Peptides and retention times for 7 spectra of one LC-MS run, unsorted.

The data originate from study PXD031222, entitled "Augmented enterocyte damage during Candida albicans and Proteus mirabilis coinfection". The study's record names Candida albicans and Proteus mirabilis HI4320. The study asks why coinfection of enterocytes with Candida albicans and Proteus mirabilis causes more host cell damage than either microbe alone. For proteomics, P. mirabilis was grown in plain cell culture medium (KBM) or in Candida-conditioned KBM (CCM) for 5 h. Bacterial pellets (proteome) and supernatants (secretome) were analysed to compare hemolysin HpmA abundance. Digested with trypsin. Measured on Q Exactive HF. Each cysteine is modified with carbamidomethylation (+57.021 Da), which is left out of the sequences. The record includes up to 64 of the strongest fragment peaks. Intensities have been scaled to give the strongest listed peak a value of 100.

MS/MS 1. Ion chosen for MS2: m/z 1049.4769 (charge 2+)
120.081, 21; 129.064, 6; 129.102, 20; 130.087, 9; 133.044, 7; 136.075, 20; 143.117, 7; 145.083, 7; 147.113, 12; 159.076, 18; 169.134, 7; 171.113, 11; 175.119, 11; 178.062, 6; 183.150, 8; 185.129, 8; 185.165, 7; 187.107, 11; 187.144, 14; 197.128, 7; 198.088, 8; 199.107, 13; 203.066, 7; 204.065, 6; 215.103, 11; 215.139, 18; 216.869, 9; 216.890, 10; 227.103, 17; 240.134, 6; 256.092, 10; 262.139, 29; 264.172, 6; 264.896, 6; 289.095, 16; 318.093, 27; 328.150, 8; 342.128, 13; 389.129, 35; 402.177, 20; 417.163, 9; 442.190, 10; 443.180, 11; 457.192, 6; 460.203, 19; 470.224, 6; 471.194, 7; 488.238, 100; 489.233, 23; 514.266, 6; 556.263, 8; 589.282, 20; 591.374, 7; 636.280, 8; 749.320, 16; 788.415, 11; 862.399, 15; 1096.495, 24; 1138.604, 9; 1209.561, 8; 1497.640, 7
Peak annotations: 147.113: y1 +K, 262.139: y2 +D, 488.238: y4 +PE, 589.282: y5 +T, 749.320: y6 +C, 862.399: y7 +L, 1096.495: y9 +SF, 159.076: b2 +AS, 389.129: b4 +DD, 129.102: y1-H2O, 130.087: y1-NH3, 470.224: y4-H2O, 256.092: b3-H2O, 318.093: internal-SDD, 328.150: internal-TPE, 342.128: internal-PED, 402.177: internal-LCQ, 417.163: internal-SDDV, 443.180: internal-TPED, 120.081: immonium F, 133.044: immonium C(cam)
Candidate: ASDDVLCQLSFLCTPEDK
Match confidence: 99%
Other contenders: none
Eluted at 153.2 min

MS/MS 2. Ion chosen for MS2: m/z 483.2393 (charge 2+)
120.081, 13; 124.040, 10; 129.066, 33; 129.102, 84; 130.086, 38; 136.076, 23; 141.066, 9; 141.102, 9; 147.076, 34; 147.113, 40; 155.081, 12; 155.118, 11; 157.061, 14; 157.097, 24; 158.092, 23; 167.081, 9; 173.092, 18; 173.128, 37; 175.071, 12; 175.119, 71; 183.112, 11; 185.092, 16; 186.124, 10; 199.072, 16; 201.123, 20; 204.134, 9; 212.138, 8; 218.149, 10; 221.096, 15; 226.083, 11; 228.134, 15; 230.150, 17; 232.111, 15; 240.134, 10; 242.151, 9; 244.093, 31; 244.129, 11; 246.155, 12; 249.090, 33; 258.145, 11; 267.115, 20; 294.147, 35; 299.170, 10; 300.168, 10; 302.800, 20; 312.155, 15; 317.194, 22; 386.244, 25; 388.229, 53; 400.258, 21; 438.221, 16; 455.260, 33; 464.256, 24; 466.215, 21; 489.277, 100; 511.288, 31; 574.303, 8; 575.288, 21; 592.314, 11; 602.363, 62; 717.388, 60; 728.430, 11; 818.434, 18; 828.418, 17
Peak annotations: 175.119: y1 +R, 246.155: y2 +A, 317.194: y3 +A, 388.229: y4 +A, 489.277: y5 +T, 602.363: y6 +L, 717.388: y7 +D, 818.434: y8 +T, 249.090: b2 +M[+15.9949]T, 158.092: y1-NH3, 300.168: y3-NH3, 185.092: b2-CH4SO, 221.096: a2, 244.129: internal-TAA
Candidate: M[+15.9949]TDLTAAAR
Match confidence: 99%
Other contenders: none
Eluted at 21.3 min

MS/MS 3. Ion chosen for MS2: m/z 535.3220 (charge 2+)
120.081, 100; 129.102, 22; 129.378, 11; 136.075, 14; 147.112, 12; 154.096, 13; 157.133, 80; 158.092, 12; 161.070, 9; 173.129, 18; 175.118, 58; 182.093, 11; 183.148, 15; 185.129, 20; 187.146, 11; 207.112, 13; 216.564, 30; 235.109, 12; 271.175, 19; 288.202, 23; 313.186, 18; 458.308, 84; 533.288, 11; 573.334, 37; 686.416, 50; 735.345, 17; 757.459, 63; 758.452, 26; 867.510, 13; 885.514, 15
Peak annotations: 175.118: y1 +R, 288.202: y2 +I, 458.308: y4 +AV, 573.334: y5 +D, 686.416: y6 +L, 757.459: y7 +A, 885.514: y8 +Q, 185.129: b2 +AL, 313.186: b3 +Q, 158.092: y1-NH3, 271.175: y2-NH3, 867.510: y8-H2O, 157.133: a2
Candidate: ALQALDAVIR
Match confidence: 99%
Other contenders: none
Eluted at 84.7 min

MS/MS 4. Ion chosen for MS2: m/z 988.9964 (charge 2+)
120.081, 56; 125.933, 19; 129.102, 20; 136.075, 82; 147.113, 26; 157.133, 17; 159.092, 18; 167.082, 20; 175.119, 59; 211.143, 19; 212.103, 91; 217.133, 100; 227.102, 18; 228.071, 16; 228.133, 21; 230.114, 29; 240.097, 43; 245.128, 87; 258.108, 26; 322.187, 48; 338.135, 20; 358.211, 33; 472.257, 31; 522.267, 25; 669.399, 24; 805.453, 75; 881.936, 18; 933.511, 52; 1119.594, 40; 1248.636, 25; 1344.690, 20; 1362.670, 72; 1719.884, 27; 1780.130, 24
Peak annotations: 175.119: y1 +R, 322.187: y2 +F, 522.267: y4 +AE, 805.453: y7 +GLL, 933.511: y8 +Q, 1119.594: y9 +W, 1248.636: y10 +E, 1362.670: y11 +N, 1719.884: y14 +PFI, 258.108: b2 +QE, 240.097: b2-H2O, 338.135: b3-NH3, 230.114: a2, 217.133: internal-PF-CO, 227.102: internal-EP, 228.133: internal-IN, 245.128: internal-PF, 358.211: internal-PFI, 472.257: internal-PFIN, 120.081: immonium F, 159.092: immonium W
Candidate: QEPFINEWQGLLAEFR
Match confidence: 99%
Other contenders: none
Eluted at 173.3 min

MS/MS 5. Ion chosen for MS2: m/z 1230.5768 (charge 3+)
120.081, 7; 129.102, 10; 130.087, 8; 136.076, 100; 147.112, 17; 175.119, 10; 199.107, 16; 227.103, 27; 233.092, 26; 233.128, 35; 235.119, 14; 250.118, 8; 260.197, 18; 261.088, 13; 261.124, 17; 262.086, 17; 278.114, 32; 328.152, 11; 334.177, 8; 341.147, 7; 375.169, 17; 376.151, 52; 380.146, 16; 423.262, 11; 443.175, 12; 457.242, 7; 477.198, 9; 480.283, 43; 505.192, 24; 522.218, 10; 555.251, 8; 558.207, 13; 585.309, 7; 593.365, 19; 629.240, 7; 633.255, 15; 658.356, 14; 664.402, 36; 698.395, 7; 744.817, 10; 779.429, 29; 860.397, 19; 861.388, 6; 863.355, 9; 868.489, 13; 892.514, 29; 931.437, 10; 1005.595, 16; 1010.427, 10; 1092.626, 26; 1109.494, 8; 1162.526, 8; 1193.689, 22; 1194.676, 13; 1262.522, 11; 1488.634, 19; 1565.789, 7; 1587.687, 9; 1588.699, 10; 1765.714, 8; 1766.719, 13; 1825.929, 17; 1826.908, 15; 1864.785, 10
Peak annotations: 147.112: y1 +K, 260.197: y2 +I, 423.262: y3 +Y, 480.283: y4 +G, 593.365: y5 +L, 664.402: y6 +A, 779.429: y7 +D, 892.514: y8 +L, 1005.595: y9 +L, 1092.626: y10 +S, 1193.689: y11 +T, 1565.789: y14 +DEQ, 1825.929: y16 +PY, 278.114: b2 +YN, 375.169: b3 +P, 1765.714: b15, 1864.785: b16 +V, 129.102: y1-H2O, 130.087: y1-NH3, 261.088: b2-NH3, 250.118: a2, 199.107: internal-PE-CO, 227.103: internal-PE, 233.128: internal-PY-CO, 235.119: internal-PH, 261.124: internal-PY, 328.152: internal-PET, 334.177: internal-LGY, 341.147: internal-NPE, 376.151: internal-PYD, 380.146: internal-TYD, 443.175: internal-PETD, 505.192: internal-PYDE, 558.207: internal-PETDD, 629.240: internal-PETDDA, 633.255: internal-PYDEQ, 120.081: immonium F, 136.076: immonium Y, 1766.719: b15 M+1
Candidate: YNPETDDAPHFVTYDVPYDEQTSLLDALGYIK
Match confidence: 99%
Other contenders: none
Eluted at 170.4 min

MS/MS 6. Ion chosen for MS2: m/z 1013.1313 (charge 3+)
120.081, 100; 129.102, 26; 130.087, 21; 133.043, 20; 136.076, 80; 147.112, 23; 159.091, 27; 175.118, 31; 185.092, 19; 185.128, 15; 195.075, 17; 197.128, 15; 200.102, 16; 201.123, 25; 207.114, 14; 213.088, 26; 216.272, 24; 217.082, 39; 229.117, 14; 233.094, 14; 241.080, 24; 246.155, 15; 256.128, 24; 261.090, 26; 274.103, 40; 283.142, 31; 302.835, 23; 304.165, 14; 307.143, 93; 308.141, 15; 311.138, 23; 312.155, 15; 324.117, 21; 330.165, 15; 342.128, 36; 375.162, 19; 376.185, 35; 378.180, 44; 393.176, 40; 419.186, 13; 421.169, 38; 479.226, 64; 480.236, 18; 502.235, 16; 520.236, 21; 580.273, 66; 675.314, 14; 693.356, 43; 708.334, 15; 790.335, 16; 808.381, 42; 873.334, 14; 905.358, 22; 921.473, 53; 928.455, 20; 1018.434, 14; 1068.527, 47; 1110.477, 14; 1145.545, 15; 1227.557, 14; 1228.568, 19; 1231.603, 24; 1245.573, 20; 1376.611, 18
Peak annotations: 147.112: y1 +K, 307.143: y2 +C, 378.180: y3 +A, 479.226: y4 +T, 580.273: y5 +T, 693.356: y6 +L, 808.381: y7 +D, 921.473: y8 +L, 1068.527: y9 +F, 1231.603: y10 +Y, 217.082: b2 +TD, 274.103: b3 +G, 421.169: b4 +F, 520.236: b5 +V, 928.455: b9, 1245.573: b12 +TDT, 1376.611: b13 +M, 129.102: y1-H2O, 130.087: y1-NH3, 502.235: b5-H2O, 1227.557: b12-H2O, 393.176: a4, 201.123: internal-LD-CO, 229.117: internal-LD, 233.094: internal-TM, 261.090: internal-ME, 283.142: internal-YF-CO, 304.165: internal-GFV, 311.138: internal-YF, 312.155: internal-DLT-H2O, 330.165: internal-DLT, 376.185: internal-FLD, 120.081: immonium F, 133.043: immonium C(cam), 136.076: immonium Y, 1228.568: b12-H2O M+1
Candidate: TDGFVITHGTDTMEETAYFLDLTTACK
Match confidence: 99%
Other contenders: none
Eluted at 159.1 min

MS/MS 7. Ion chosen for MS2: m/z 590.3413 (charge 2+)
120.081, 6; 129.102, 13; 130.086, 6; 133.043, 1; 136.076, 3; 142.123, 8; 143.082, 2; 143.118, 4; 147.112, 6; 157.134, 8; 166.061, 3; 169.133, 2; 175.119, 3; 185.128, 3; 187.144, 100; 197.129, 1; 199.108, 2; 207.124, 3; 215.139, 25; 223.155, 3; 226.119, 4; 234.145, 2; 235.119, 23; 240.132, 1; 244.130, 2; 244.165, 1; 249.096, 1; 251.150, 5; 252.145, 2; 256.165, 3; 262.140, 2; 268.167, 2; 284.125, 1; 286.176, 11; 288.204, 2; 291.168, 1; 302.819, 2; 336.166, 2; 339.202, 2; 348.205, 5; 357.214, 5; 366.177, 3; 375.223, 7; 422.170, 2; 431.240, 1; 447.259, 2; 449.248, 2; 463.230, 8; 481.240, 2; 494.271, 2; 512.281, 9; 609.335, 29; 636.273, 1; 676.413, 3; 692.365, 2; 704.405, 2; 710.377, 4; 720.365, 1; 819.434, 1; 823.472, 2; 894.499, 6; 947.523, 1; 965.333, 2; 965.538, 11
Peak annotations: 147.112: y1 +K, 262.140: y2 +D, 375.223: y3 +L, 512.281: y4 +H, 609.335: y5 +P, 710.377: y6 +T, 823.472: y7 +L, 894.499: y8 +A, 965.538: y9 +A, 215.139: b2 +TI, 286.176: b3 +A, 357.214: b4 +A, 129.102: y1-H2O, 130.086: y1-NH3, 244.130: y2-H2O, 494.271: y4-H2O, 692.365: y6-H2O, 947.523: y9-H2O, 197.129: b2-H2O, 268.167: b3-H2O, 339.202: b4-H2O, 187.144: a2, 143.082: internal-AA, 157.134: internal-IA-CO, 185.128: internal-IA, 199.108: internal-TP, 207.124: internal-PH-CO, 223.155: internal-HL-CO, 235.119: internal-PH, 251.150: internal-HL, 256.165: internal-IAA, 336.166: internal-TPH, 348.205: internal-PHL, 366.177: internal-HLD, 449.248: internal-LTPH, 463.230: internal-PHLD
Candidate: TIAALTPHLDK
Match confidence: 99%
Other contenders: none
Eluted at 43.1 min